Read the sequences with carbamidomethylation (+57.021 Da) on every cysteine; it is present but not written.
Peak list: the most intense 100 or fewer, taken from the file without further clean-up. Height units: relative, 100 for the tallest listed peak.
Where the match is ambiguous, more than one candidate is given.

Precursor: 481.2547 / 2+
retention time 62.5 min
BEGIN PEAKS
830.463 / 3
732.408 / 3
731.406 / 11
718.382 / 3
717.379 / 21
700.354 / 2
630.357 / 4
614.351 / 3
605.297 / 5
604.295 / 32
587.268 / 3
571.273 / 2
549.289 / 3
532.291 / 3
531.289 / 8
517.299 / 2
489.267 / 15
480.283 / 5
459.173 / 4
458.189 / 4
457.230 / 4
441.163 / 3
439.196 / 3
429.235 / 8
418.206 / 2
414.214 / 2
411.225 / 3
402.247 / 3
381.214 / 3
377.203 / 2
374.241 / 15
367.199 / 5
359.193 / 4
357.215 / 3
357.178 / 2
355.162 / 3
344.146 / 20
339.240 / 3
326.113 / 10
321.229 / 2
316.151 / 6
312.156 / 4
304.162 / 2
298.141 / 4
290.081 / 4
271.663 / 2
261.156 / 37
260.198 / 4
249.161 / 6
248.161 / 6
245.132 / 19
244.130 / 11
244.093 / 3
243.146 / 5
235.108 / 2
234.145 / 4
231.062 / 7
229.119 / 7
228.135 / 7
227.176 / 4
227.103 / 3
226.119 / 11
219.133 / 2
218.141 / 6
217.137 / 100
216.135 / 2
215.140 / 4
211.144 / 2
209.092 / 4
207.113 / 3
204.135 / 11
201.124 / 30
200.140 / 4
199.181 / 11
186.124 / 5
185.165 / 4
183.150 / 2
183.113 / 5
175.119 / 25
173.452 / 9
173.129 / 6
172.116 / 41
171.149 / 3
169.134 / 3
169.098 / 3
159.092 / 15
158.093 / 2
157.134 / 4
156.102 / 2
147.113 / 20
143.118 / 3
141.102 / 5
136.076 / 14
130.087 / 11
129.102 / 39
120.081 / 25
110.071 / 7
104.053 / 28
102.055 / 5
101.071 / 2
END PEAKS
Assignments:
* 104.053 = immonium M
* 129.102 = y1-18
* 130.087 = y1-17
* 147.113 = y1
* 217.137 = a2
* 218.141 = a2 iso1
* 243.146 = y2-18
* 244.130 = y2-17
* 245.132 = b2
* 261.156 = y2
* 344.146 = internal IN(+0.98)D
* 357.215 = y3-17
* 359.193 = y6^2
* 374.241 = y3
* 457.230 = internal LIN(+0.98)D
* 458.189 = internal N(+0.98)DIN
* 489.267 = y4
* 587.268 = y5-17
* 604.295 = y5
* 605.297 = y5 iso1
* 700.354 = y6-17
* 717.379 = y6
* 718.382 = y6 iso1
* 830.463 = y7
Best match: MLIN(+0.98)DINK
Reliability: almost certain, 99%
PTMs: deamidation on N4
Precursor error: -0.2 ppm
Explained intensity: 48%
Measured neutral mass: 960.495 Da

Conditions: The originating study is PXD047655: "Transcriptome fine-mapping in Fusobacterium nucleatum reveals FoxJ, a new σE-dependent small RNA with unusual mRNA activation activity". Organism of origin: Fusobacterium nucleatum subsp. nucleatum ATCC 23726. Sample details: strain: ATCC 23726; material: cells; genome: NZ_CP028109.1. Digest: trypsin. Acquired on Orbitrap Fusion with HCD.